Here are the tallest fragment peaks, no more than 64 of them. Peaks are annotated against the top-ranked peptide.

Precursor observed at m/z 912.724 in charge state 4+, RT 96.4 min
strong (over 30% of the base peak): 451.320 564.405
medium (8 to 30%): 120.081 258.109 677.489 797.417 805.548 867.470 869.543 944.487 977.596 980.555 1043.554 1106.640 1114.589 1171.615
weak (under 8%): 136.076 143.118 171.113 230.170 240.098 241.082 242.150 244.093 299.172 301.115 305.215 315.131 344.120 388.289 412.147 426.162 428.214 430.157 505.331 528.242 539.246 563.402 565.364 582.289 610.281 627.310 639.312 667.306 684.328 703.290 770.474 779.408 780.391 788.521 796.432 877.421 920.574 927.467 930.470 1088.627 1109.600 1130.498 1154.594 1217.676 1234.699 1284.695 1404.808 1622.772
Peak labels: 451.32: y1 | 564.41: y2 | 677.49: y3 | 805.55: y4 | 920.57: y5 | 977.60: y6 | 1106.64: y7 | 1234.70: y8 | 1404.81: y10 | 242.15: b3 | 299.17: b4 | 528.24: b6 | 627.31: b7 | 684.33: b8 | 797.42: b9 | 944.49: b10 | 1043.55: b11 | 1114.59: b12 | 1171.62: b13 | 1284.70: b14 | 788.52: y4-NH3 | 1088.63: y7-H2O | 1217.68: y8-NH3 | 610.28: b7-NH3 | 667.31: b8-NH3 | 779.41: b9-H2O | 780.39: b9-NH3 | 927.47: b10-NH3 | 1154.59: b13-NH3 | 143.12: internal GI-CO | 171.11: internal GI | 240.10: internal QE-H2O | 244.09: internal DQ | 258.11: internal QE | 301.12: internal GDQ | 315.13: internal QEG | 344.12: internal GGND | 428.21: internal GIQE | 430.16: internal QEGD | 120.08: imm(F) | 305.22: tag ion
Possible sequences:
* LAGGNDVGIFVAGIQEGTSAEQEGLQEGDQILK(tmtpro) (0.99)
Modified residues: a TMTpro tag on K33
Elemental formula: C151[13C]7H256N40[15N]2O56
Calculated monoisotopic mass: 3646.8651 Da
Matched intensity: 80%
Bond coverage: 20 of 32

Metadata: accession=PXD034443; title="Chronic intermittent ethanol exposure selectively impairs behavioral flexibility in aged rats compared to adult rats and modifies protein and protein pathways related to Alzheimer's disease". organism=Rattus norvegicus. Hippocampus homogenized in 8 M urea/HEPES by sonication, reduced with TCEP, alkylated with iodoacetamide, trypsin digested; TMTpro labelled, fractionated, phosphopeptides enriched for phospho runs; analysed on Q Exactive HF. Recorded for this sample: material: hippocampus; time: young adult (8 weeks old at start); tmt mix: ethanol gavage and water gavage rats; fraction: 13. Proteins were proteolysed with trypsin. Note that the instrument was Q Exactive HF.